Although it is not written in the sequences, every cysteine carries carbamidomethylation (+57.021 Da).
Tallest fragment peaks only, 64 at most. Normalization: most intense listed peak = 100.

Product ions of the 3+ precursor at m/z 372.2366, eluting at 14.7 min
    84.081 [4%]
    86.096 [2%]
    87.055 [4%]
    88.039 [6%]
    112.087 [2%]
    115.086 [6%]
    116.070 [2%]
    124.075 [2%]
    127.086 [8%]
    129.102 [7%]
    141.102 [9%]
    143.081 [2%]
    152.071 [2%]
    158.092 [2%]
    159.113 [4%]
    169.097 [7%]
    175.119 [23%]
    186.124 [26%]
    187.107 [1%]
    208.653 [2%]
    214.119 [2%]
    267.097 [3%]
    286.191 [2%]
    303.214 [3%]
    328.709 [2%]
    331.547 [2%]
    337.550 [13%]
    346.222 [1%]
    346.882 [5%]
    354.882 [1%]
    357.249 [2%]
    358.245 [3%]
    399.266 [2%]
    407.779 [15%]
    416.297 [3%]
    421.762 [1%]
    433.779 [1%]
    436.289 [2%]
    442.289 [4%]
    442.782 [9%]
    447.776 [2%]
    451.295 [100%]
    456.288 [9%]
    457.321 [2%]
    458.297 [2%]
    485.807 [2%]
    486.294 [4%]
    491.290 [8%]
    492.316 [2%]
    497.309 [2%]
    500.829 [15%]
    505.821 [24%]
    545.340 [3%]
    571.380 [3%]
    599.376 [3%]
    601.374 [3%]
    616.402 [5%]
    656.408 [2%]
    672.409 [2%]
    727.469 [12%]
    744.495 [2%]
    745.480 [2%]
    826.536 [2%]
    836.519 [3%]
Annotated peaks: 175.119 [y1], 303.214 [y2], 416.297 [y3], 208.653 [y3(2+)], 545.340 [y4], 358.245 [y5(2+)], 407.779 [y6(2+)], 451.295 [y7(2+)], 500.829 [y8(2+)], 214.119 [b2], 158.092 [y1-NH3], 286.191 [y2-NH3], 442.289 [y7-H2O(2+)], 442.782 [y7-NH3(2+)], 492.316 [y8-NH3(2+)], 87.055 [a1], 186.124 [a2], 159.113 [int(VS-CO)], 169.097 [int(VS-H2O)], 187.107 [int(VS)], 357.249 [int(SVK[+42.0470])], 486.294 [int(SVK[+42.0470]E)], 84.081 [immonium K-NH3], 86.096 [immonium L/I], 112.087 [immonium R-NH3]
Best match: NVSVK[+42.0470]ELKR, 90%
Mods: trimethylation on K5; Explained intensity: 60%; Cleavages seen: 8 of 8; Source protein: Elongation factor 1-alpha (TGME49_286420, A0A125YKL3); Organism: Toxoplasma gondii; Precursor neutral mass: 1113.688 Da

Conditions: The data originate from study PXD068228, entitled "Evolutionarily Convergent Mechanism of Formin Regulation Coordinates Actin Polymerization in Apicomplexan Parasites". Sample organism: Toxoplasma gondii ME49. Enzyme used for proteolysis: trypsin. Tandem mass spectra were obtained on Orbitrap Eclipse.